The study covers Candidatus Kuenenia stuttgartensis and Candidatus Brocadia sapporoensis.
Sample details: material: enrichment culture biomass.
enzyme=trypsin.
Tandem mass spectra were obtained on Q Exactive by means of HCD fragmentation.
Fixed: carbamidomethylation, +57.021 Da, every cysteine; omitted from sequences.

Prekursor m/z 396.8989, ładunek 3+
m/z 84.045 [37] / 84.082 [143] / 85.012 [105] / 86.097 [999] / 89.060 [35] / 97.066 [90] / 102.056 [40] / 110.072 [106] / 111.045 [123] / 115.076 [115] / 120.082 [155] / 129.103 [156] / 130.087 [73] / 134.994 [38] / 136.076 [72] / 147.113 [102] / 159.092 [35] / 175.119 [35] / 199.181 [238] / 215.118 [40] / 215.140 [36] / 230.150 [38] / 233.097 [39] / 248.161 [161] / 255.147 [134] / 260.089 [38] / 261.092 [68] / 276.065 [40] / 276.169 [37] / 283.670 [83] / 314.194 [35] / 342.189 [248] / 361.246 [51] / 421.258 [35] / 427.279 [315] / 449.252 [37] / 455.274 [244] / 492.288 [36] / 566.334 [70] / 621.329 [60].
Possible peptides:
#1 RANILEMITK (0.99)
Modifications: none
Explained intensity: 64%
Bonds covered: 7 of 9
Protein's organism: Kuenenia stuttgartiensis
Measured neutral mass: 1187.675 Da
Identified fragments: 84.045 [Imm-E-18], 84.082 [Imm-K-17], 86.097 [Imm-L/I], 102.056 [Imm-E], 129.103 [y1-18], 130.087 [y1-17], 147.113 [y1], 215.140 [int(IT)], 230.150 [y2-18], 233.097 [int(EM-28)], 248.161 [y2], 261.092 [int(EM)], 276.169 [b5-17(2+)], 314.194 [a3], 342.189 [b3], 361.246 [y3], 427.279 [a4], 455.274 [b4], 492.288 [y4], 621.329 [y5]